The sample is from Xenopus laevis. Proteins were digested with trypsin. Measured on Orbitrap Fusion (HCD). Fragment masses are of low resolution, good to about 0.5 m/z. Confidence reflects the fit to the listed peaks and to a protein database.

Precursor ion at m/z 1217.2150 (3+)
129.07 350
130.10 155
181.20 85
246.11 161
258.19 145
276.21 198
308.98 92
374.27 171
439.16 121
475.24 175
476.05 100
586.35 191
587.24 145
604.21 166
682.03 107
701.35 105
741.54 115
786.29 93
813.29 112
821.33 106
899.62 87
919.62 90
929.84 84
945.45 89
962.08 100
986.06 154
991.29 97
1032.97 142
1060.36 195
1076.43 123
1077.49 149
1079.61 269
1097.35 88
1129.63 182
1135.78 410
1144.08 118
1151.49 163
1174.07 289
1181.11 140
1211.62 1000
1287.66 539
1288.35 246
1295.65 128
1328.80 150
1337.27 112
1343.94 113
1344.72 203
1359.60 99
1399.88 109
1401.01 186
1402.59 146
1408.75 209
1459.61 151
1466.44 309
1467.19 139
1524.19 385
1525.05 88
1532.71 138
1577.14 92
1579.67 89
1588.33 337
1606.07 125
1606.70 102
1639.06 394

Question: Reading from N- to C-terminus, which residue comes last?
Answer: K, lysine.

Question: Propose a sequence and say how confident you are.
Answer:
1. MNKTEDDELGTEELSEEELRQITEEDFYEK 0.99

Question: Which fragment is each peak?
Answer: parent-H2O(3+) at 1211.62 | y21(2+) at 1287.66 | y28(3+) at 1135.78 | y27(2+) at 1639.06 | y1-H2O at 129.07 | y26(2+) at 1588.33 | y24(2+) at 1466.44 | y17(2+) at 1079.61 | y23(2+) at 1408.75 | y2 at 276.21 | y8 at 1060.36 | y4 at 586.35 | b4 at 475.24 | b3 at 374.27 | b5 at 604.21 | b2 at 246.11 | y2-H2O at 258.19 | b26(2+) at 1532.71 | b22(2+) at 1295.65 | b9 at 1076.43 | y3 at 439.16 | y18(2+) at 1144.08 | b23-H2O(2+) at 1337.27 | y23-H2O(2+) at 1399.88 | y5 at 701.35 | b27(2+) at 1606.70 | b8-H2O at 945.45 | b19(2+) at 1097.35

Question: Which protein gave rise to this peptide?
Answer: DNA replication licensing factor mcm7-B (mcm7-b, Q7ZXB1), residues 305 to 334.